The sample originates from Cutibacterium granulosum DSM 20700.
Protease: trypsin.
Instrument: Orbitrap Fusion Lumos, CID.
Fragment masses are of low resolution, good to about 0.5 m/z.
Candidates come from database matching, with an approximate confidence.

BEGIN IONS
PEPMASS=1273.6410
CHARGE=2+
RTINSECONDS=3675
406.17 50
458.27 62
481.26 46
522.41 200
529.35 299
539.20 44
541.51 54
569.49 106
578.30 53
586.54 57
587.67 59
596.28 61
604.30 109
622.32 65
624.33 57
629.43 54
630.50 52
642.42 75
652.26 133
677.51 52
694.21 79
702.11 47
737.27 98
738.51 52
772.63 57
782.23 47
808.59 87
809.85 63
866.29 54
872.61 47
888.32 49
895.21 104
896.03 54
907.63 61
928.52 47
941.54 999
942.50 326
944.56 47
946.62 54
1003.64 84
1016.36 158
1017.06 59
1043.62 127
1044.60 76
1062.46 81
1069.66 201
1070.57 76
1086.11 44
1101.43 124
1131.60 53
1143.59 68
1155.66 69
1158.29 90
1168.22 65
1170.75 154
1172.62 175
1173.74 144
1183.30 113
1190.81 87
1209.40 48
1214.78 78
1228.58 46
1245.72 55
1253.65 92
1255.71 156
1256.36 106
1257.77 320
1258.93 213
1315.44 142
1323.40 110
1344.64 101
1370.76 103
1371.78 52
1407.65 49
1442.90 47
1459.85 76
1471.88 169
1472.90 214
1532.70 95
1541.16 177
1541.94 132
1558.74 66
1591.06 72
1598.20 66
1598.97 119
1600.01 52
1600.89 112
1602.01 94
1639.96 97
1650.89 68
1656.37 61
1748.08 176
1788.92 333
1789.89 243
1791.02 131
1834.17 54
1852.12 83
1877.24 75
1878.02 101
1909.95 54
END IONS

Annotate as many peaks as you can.
458.27 [y_3], 529.35 [y_4], 629.43 [y_11++], 642.42 [a_7], 652.26 [b_7-H2O], 928.52 [b_9-H2O], 941.54 [y_8], 942.50 [y_8 iso1], 946.62 [b_9], 1069.66 [y_9], 1070.57 [y_9 iso1], 1170.75 [y_10], 1257.77 [y_11], 1258.93 [y_11 iso1], 1370.76 [y_12], 1371.78 [y_12 iso1], 1459.85 [b_14-H2O], 1471.88 [y_13], 1600.89 [y_14], 1602.01 [y_14 iso1], 1748.08 [y_15]

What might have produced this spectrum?
ELAGEGIEFETISTKPSVEAPWR (prob. 99%)

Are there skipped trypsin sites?
Missed cleavages: none.